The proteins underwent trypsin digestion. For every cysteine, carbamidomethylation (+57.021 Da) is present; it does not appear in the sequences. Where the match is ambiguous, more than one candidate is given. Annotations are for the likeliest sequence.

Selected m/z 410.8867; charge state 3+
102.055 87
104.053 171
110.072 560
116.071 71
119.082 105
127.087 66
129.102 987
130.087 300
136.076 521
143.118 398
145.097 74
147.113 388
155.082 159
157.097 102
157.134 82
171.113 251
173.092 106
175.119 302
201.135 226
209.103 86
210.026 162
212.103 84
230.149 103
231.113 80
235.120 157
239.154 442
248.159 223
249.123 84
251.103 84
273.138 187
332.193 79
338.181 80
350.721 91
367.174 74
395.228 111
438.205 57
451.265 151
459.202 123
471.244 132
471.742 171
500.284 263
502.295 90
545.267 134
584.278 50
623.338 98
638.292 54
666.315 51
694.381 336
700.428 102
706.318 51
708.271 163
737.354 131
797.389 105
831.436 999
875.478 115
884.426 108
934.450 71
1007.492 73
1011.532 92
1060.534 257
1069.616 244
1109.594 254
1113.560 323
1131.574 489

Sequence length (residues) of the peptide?
11 residues.

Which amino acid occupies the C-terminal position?
Lysine, i.e. K.

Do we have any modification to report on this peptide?
No, none.

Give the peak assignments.
m/z 147.11: y1
m/z 248.16: y2
m/z 395.23: y3
m/z 623.34: y5
m/z 694.38: y6
m/z 831.44: y7
m/z 1060.53: y9
m/z 1131.57: y10
m/z 171.11: b2
m/z 737.35: b7
m/z 129.10: y1-H2O
m/z 130.09: y1-NH3
m/z 230.15: y2-H2O
m/z 116.07: y2-NH3^2+
m/z 471.24: y8-H2O^2+
m/z 471.74: y8-NH3^2+
m/z 1113.56: y10-H2O
m/z 143.12: a2
m/z 145.10: internal AT-CO
m/z 155.08: internal AT-H2O
m/z 173.09: internal AT
m/z 209.10: internal HA
m/z 231.11: internal FT-H2O
m/z 249.12: internal FT
m/z 367.17: internal TQH
m/z 438.21: internal ATQH
m/z 102.06: imm E
m/z 110.07: imm H

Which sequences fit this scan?
VATQHAEVFTK, 99%

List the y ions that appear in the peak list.
y1, y2, y3, y5, y6, y7, y9 and y10.

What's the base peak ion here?
Assignment for m/z 831.436: y7, i.e. the last 7 residues (HAEVFTK), charge 1+.